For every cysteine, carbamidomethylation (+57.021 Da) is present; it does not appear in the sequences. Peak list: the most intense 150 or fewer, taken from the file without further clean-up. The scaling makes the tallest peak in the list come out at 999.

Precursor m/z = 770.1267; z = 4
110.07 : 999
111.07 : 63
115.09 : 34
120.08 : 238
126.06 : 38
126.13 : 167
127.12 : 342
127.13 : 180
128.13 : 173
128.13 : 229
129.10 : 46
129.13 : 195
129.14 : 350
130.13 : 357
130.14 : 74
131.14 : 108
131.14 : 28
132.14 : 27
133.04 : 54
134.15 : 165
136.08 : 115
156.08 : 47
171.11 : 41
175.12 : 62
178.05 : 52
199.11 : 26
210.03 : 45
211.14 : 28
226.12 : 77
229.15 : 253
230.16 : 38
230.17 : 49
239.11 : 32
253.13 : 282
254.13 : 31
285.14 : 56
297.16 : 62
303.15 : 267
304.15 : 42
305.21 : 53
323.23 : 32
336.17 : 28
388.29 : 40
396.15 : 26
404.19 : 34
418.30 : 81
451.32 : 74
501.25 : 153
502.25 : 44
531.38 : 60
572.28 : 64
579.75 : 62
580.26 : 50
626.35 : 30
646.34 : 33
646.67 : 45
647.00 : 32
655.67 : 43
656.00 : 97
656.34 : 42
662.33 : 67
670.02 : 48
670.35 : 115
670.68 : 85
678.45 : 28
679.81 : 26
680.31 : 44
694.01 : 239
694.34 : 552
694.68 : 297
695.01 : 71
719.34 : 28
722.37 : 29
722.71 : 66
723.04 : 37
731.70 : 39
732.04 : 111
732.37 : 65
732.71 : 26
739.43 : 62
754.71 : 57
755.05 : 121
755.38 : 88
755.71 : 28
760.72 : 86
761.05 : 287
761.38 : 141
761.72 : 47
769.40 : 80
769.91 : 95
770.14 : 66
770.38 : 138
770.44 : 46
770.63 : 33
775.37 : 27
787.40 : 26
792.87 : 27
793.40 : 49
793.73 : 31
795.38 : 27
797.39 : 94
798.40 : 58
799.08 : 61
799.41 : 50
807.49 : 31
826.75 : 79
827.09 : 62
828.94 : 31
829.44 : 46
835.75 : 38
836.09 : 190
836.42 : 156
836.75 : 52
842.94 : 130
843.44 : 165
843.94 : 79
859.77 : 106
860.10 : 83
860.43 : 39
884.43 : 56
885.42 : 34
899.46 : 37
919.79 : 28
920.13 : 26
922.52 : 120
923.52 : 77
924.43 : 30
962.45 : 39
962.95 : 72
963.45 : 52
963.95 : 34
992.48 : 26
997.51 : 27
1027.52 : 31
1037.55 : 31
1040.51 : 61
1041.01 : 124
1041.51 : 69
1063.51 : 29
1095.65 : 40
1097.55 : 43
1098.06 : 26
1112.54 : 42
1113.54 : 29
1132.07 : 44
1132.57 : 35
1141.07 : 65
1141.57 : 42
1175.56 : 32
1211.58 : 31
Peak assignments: no assignments
Peptide: unidentified

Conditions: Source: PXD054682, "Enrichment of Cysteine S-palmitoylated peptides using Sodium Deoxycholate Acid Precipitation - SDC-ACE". Species in the dataset: Acyrthosiphon pisum and Mus musculus. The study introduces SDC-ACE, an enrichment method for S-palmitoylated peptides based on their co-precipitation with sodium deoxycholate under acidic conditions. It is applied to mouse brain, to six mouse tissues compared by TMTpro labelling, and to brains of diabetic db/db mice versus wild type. Conditions of this sample: material: tissue membrane protein fraction (pooled TMT mix of six tissues); tmt channels: kidney, heart, brain, liver, brown adipose tissue, white adipose tissue (2 replicates each), tissue mixture; extract: SDC-ACE enriched de-palmitoylated peptides; method: TMTpro labelling, high pH RP fractionation, Orbitrap Exploris 480, HCD; fraction: high pH fraction 03. The peptides come from proteins digested with trypsin. The peptide ions were fragmented by HCD.